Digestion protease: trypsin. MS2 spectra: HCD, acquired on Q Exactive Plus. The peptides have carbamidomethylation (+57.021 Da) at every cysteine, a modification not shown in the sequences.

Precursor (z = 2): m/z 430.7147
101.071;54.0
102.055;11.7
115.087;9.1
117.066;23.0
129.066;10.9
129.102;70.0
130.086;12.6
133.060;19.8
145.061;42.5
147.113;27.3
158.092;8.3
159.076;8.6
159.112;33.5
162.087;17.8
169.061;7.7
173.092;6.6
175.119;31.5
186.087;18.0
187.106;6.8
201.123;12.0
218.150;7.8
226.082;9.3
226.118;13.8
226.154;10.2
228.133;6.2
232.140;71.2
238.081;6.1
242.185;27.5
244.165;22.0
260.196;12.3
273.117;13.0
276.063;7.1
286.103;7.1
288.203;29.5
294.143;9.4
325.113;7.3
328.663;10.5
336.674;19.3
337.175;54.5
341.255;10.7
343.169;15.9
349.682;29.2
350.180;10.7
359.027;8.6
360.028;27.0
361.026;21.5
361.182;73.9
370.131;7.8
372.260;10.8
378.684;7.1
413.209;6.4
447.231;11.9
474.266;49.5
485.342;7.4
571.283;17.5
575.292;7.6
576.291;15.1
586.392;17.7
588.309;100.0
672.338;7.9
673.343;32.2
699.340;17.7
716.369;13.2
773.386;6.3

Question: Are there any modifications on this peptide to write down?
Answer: No modifications to list.

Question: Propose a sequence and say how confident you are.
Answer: SGQNLEGR
Certainty: near certain, 99%

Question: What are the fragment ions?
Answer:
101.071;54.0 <imm. Q>
102.055;11.7 <imm. E>
115.087;9.1 <unknown>
117.066;23.0 <a2>
129.066;10.9 <unknown>
129.102;70.0 <unknown>
130.086;12.6 <unknown>
133.060;19.8 <unknown>
145.061;42.5 <b2>
147.113;27.3 <unknown>
158.092;8.3 <y1-NH3>
159.076;8.6 <unknown>
159.112;33.5 <unknown>
162.087;17.8 <unknown>
169.061;7.7 <unknown>
173.092;6.6 <unknown>
175.119;31.5 <y1>
186.087;18.0 <int(GQ)>
187.106;6.8 <unknown>
201.123;12.0 <unknown>
218.150;7.8 <unknown>
226.082;9.3 <unknown>
226.118;13.8 <unknown>
226.154;10.2 <unknown>
228.133;6.2 <int(NL)>
232.140;71.2 <y2>
238.081;6.1 <unknown>
242.185;27.5 <unknown>
244.165;22.0 <unknown>
260.196;12.3 <unknown>
273.117;13.0 <b3>
276.063;7.1 <unknown>
286.103;7.1 <unknown>
288.203;29.5 <unknown>
294.143;9.4 <unknown>
325.113;7.3 <unknown>
328.663;10.5 <unknown>
336.674;19.3 <unknown>
337.175;54.5 <unknown>
341.255;10.7 <unknown>
343.169;15.9 <y3-H2O>
349.682;29.2 <y6-H2O²⁺>
350.180;10.7 <unknown>
359.027;8.6 <unknown>
360.028;27.0 <unknown>
361.026;21.5 <unknown>
361.182;73.9 <y3>
370.131;7.8 <b4-NH3>
372.260;10.8 <unknown>
378.684;7.1 <y7-NH3²⁺>
413.209;6.4 <unknown>
447.231;11.9 <unknown>
474.266;49.5 <y4>
485.342;7.4 <unknown>
571.283;17.5 <y5-NH3>
575.292;7.6 <unknown>
576.291;15.1 <unknown>
586.392;17.7 <unknown>
588.309;100.0 <y5>
672.338;7.9 <unknown>
673.343;32.2 <unknown>
699.340;17.7 <y6-NH3>
716.369;13.2 <y6>
773.386;6.3 <y7>

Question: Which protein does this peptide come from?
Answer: RRM domain-containing protein (AXG93_3040s1150, A0A176VZS7), residues 359 to 366; it is shared, with other genes numbering 1.

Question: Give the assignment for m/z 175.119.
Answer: m/z 175.119 is labelled y1, which refers to the last residue (R), charge 1+.

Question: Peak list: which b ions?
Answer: b2 and b3.